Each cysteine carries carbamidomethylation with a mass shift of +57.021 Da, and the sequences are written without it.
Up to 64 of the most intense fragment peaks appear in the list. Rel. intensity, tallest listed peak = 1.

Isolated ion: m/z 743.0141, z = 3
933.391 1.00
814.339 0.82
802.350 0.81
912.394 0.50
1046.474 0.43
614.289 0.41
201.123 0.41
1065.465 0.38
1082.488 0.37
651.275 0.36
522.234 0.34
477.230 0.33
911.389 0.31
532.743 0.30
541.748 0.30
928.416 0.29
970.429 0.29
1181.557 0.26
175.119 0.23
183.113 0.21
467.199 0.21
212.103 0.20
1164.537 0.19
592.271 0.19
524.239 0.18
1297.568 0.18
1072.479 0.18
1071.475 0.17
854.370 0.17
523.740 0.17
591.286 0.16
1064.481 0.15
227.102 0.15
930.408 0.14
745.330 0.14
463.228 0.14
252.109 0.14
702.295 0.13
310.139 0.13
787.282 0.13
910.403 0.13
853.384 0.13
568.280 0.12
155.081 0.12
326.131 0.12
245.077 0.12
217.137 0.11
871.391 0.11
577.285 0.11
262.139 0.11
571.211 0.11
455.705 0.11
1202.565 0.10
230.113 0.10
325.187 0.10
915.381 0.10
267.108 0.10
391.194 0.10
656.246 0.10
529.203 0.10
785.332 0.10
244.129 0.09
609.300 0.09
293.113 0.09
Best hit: QTIHEFDGPGVIMGMHNTDK
Match confidence: 0.99
Mods: none; Elemental formula: C95H147N27O31S2; Monoisotopic mass: 2226.0198 Da; Error: +0.3 ppm; Bonds covered: 13 of 19; From protein: Isocitrate dehydrogenase [NADP] (Cthe_0285, A3DC45); Residues: 166-185; Organism: Acetivibrio thermocellus; Neutral mass: 2226.020 Da; Residues whose order the peaks leave open: Q1-T2, I3-E5, F6-D7, N17-T18, D19-K20
Matched peaks:
155.081,int(GP)
212.103,b2-H2O
230.113,b2
244.129,y2-H2O
252.109,int(HN)
262.139,y2
267.108,int(HE)
325.187,b3-H2O
326.131,int(GMH)
455.705,b8-H2O^2
463.228,b4-NH3
467.199,y8^2
477.230,y4
523.740,y9^2
524.239,y9^2 M+1
529.203,int(HEFD)
532.743,b10-H2O^2
541.748,b10^2
591.286,b11^2
592.271,b5-NH3
609.300,b5
614.289,y5
745.330,y6
802.350,y7
853.384,b7-H2O
854.370,b7-NH3
871.391,b7
910.403,b8-H2O
911.389,b8-NH3
915.381,y8-H2O
928.416,b8
933.391,y8
1046.474,y9
1064.481,b10-H2O
1065.465,b10-NH3
1082.488,b10
1164.537,b11-NH3
1181.557,b11
1202.565,y11
Apparently also in the isolation window: EVDEDKVDPETGVYEMTDR, charge 3, m/z 742.99; its peaks: y1 175.119, y3 391.194, y4 522.234, y5 651.275, y6 814.339, b8 930.408, y8 970.429, y9 1071.475, y11 1297.568

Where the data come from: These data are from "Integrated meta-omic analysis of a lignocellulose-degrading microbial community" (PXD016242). Sample conditions: organism: SEM1b microbial consortium (Ruminiclostridium thermocellum, Coprothermobacter proteolyticus, Methanothermobacter thermautotrophicus and others); material: cells from culture; medium: spruce cellulose medium; time: 13 h. The digesting enzyme was trypsin. Spectra were acquired by HCD fragmentation; the instrument was Q Exactive.